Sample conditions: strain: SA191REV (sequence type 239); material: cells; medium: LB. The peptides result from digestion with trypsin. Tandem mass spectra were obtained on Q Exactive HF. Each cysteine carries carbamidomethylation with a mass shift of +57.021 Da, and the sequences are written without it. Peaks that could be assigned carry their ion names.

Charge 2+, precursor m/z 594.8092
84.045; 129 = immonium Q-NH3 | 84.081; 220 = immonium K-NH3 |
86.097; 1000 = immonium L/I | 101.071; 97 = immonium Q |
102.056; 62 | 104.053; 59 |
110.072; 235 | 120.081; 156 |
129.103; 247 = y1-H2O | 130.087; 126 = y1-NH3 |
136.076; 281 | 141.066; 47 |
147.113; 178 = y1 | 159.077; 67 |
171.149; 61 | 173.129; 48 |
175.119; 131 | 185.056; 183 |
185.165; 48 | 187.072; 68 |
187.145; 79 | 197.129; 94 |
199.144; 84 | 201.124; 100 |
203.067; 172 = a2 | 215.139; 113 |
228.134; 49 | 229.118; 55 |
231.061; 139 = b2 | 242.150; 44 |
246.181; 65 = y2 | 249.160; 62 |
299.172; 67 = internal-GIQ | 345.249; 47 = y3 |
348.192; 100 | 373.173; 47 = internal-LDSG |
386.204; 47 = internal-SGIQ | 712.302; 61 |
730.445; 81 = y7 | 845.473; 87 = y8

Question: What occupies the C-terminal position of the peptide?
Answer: Lysine, K.

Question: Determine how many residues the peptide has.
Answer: It has 11 residues.

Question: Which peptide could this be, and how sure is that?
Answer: DDLDSGIQVVK
Match confidence: secure